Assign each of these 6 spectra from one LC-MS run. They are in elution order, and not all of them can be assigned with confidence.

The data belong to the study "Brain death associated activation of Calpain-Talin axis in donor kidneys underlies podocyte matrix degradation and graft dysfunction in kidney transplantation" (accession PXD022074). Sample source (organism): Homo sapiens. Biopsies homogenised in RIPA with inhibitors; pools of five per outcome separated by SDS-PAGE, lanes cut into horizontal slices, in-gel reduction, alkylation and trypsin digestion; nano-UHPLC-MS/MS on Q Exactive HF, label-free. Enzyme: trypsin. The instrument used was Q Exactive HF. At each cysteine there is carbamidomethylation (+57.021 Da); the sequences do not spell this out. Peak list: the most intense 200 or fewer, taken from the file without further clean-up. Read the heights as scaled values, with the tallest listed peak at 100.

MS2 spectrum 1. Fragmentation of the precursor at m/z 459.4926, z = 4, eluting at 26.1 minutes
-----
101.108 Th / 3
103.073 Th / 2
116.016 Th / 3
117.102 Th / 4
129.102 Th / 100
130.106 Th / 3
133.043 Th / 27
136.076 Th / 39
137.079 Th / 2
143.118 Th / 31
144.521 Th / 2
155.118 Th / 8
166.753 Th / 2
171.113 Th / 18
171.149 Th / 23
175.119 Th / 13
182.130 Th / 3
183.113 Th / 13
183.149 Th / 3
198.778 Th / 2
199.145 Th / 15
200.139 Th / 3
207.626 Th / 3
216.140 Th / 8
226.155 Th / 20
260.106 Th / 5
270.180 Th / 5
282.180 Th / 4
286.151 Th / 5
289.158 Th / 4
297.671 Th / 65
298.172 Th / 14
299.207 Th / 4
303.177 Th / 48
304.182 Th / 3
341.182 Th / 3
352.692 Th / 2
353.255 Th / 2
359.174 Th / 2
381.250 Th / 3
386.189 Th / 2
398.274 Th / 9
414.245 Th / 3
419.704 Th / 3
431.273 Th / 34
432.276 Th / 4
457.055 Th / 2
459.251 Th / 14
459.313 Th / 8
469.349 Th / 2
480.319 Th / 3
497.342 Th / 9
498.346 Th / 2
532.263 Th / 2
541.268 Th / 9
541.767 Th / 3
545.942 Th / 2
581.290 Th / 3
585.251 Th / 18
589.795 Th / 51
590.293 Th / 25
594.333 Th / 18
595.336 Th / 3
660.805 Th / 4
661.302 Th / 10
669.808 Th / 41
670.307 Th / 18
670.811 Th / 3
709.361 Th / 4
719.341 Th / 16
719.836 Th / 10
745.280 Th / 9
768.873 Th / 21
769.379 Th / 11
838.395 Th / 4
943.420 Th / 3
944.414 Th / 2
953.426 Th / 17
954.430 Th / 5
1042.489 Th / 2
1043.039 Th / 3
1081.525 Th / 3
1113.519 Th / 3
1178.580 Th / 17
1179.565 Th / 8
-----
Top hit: no peptide assigned

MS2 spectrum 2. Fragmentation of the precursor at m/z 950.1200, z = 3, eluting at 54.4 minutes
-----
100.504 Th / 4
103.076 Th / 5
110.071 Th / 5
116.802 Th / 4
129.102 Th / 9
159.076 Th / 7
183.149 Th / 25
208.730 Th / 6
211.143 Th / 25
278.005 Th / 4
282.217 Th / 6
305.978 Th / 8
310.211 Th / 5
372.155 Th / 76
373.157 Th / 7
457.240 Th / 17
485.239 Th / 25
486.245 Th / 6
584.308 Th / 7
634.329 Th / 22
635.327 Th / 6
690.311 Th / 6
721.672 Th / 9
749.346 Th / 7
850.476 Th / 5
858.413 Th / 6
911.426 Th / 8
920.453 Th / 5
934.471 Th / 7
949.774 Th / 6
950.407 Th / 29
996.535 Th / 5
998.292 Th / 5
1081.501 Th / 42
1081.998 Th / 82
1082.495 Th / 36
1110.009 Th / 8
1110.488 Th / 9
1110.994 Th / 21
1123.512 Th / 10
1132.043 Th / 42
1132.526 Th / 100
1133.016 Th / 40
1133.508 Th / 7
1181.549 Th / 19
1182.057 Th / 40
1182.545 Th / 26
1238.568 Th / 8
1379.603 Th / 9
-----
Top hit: MPKLSQVNESDADDEDNYGARLKPR
Probability: 0.20
Next best: SQREMEEKYIVSAWYNM(+15.99)GMTLHK with an M+1 precursor - 0.15
Peak assignments, assuming the first: 911.426 = y16 2+ | 1181.549 = y21-NH3 2+ | 1182.057 = y21-NH3 2+ isotope

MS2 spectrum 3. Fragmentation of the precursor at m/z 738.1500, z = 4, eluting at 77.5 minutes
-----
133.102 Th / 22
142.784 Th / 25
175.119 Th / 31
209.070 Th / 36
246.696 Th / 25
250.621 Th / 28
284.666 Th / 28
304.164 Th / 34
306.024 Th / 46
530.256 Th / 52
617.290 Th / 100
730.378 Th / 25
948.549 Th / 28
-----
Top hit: GLETHLIALKLEELILEDTSLSPEER with an M+1 precursor
Probability: 0.60
Next best: none found
Peak assignments: 175.119 = y1 | 304.164 = y2 | 530.256 = y4 | 617.290 = y5 | 730.378 = y6 | 948.549 = b9

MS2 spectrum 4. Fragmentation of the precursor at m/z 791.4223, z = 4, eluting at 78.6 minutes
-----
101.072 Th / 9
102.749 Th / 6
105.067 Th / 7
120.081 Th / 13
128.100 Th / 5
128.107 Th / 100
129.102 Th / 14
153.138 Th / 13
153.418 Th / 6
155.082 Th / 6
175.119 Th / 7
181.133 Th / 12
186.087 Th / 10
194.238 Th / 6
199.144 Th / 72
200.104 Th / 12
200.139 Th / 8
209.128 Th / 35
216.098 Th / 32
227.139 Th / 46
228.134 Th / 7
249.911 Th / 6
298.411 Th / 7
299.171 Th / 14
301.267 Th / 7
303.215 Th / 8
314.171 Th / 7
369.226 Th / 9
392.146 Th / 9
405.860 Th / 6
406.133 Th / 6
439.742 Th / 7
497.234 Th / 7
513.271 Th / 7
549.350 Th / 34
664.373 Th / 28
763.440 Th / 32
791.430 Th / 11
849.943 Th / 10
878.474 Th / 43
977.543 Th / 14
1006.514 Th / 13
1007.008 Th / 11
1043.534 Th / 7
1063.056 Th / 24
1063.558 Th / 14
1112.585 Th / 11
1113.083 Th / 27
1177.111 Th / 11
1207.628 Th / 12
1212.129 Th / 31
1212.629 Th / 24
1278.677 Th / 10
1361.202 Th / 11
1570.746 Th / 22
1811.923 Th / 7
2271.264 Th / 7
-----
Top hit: (+42.01)-LASQANIAQVLAELKEYATEVDVDFVRK
Probability: 0.80
Next best: none found
Peak assignments: 303.215 = y2 | 549.350 = y4 | 664.373 = y5 | 763.440 = y6 | 878.474 = y7 | 439.742 = y7 2+ | 977.543 = y8 | 1207.628 = y10 | 1278.677 = y11 | 1570.746 = y13 | 849.943 = y14 2+ | 1811.923 = y15 | 1006.514 = y17 2+ | 1063.056 = y18 2+ | 1112.585 = y19 2+ | 1212.129 = y21 2+ | 1361.202 = y24 2+ | 227.139 = b2 | 314.171 = b3 | 513.271 = b5 | 129.102 = y1-H2O | 209.128 = b2-H2O | 128.107 = a1 | 199.144 = a2 | 186.087 = int AN | 200.104 = int QA | 200.139 = int NI-CO | 216.098 = int SQ | 228.134 = int NI | 299.171 = int ANI | 101.072 = imm. Q | 120.081 = imm. F | 1007.008 = y17 2+ isotope | 1063.558 = y18 2+ isotope | 1113.083 = y19 2+ isotope | 1212.629 = y21 2+ isotope

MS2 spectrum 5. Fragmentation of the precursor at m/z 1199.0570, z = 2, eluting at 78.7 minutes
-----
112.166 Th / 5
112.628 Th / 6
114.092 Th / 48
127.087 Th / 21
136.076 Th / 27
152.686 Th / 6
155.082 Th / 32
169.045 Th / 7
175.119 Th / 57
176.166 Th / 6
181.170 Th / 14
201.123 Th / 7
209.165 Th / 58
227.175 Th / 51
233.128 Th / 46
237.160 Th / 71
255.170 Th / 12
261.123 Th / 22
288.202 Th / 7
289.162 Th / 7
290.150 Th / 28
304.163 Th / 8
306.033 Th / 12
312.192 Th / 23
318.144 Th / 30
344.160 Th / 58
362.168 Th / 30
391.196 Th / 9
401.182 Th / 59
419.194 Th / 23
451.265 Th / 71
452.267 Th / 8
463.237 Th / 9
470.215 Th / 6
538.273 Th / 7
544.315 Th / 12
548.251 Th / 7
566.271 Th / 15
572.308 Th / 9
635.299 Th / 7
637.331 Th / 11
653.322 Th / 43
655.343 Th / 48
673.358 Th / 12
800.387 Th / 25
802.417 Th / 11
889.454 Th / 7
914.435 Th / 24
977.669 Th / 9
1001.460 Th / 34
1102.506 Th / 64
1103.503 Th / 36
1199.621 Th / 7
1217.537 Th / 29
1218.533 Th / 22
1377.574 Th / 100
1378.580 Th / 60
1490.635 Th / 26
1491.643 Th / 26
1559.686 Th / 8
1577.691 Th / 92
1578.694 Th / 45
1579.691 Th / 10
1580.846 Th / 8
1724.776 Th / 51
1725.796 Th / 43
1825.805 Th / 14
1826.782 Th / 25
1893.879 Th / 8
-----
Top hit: (+42.01)-VLGPYTFSICDTSNFSDYIR
Probability: 0.75
Next best: none found
Peak assignments: 175.119 = y1 | 288.202 = y2 | 451.265 = y3 | 653.322 = y5 | 800.387 = y6 | 914.435 = y7 | 1001.460 = y8 | 1102.506 = y9 | 1217.537 = y10 | 1377.574 = y11 | 1490.635 = y12 | 1577.691 = y13 | 1724.776 = y14 | 1825.805 = y15 | 255.170 = b2 | 312.192 = b3 | 572.308 = b5 | 673.358 = b6 | 1559.686 = y13-H2O | 237.160 = b2-H2O | 655.343 = b6-H2O | 802.417 = b7-H2O | 889.454 = b8-H2O | 114.092 = a1 | 227.175 = a2 | 544.315 = a5 | 127.087 = int GP-CO | 155.082 = int GP | 201.123 = int SI | 233.128 = int PY-CO | 261.123 = int PY | 318.144 = int GPY | 344.160 = int PYT-H2O | 362.168 = int PYT | 419.194 = int GPYT | 136.076 = imm. Y | 452.267 = y3 isotope | 1103.503 = y9 isotope | 1218.533 = y10 isotope | 1378.580 = y11 isotope | 1491.643 = y12 isotope | 1578.694 = y13 isotope | 1579.691 = y13 2nd isotope

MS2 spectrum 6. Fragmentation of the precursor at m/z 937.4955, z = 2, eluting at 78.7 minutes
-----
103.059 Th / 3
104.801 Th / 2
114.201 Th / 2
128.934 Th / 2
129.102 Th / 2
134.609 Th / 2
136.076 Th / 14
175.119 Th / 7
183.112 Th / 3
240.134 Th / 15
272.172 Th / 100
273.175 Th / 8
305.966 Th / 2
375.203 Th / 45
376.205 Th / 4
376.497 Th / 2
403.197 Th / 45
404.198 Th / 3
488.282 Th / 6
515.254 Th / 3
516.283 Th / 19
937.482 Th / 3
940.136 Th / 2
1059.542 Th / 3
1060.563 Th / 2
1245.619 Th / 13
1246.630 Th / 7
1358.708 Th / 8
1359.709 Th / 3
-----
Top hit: (+26.02)-VGGYILGEFGNLIAGDPR
Probability: 0.90
Next best: none found
Peak assignments: 175.119 = y1 | 272.172 = y2 | 515.254 = y5 | 1245.619 = y12 | 1358.708 = y13 | 183.112 = b2 | 240.134 = b3 | 403.197 = b4 | 516.283 = b5 | 375.203 = a4 | 136.076 = imm. Y | 273.175 = y2 isotope | 376.205 = a4 isotope | 404.198 = b4 isotope | 1246.630 = y12 isotope | 1359.709 = y13 isotope